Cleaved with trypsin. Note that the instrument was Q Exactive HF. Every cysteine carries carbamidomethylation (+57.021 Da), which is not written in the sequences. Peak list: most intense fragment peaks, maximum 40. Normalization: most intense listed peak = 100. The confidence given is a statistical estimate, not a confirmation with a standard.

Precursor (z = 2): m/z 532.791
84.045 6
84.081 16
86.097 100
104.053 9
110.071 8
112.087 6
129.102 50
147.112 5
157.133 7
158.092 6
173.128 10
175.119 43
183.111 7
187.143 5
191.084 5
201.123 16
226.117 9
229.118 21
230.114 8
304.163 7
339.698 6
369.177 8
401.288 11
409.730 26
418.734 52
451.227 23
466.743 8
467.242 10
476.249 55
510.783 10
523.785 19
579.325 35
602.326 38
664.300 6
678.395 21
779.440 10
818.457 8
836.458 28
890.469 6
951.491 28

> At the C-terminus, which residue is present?
The residue is arginine (R).

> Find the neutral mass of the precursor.
The neutral mass is 1063.567 Da, from (m/z − 1.00728) × 2.

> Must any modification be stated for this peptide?
The answer is no.

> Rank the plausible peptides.
  IDGTVKFER [secure]

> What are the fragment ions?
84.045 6 imm E-H2O
84.081 16 imm K-NH3
86.097 100 imm L/I
104.053 9 ?
110.071 8 ?
112.087 6 imm R-NH3
129.102 50 ?
147.112 5 ?
157.133 7 ?
158.092 6 y1-NH3
173.128 10 ?
175.119 43 y1
183.111 7 ?
187.143 5 ?
191.084 5 ?
201.123 16 a2
226.117 9 ?
229.118 21 b2
230.114 8 ?
304.163 7 y2
339.698 6 y5²⁺
369.177 8 b4-H2O
401.288 11 ?
409.730 26 y7-H2O²⁺
418.734 52 y7²⁺
451.227 23 y3
466.743 8 ?
467.242 10 y8-H2O²⁺
476.249 55 y8²⁺
510.783 10 ?
523.785 19 p-H2O²⁺
579.325 35 y4
602.326 38 ?
664.300 6 ?
678.395 21 y5
779.440 10 y6
818.457 8 y7-H2O
836.458 28 y7
890.469 6 b8
951.491 28 y8

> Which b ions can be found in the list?
b2 and b8.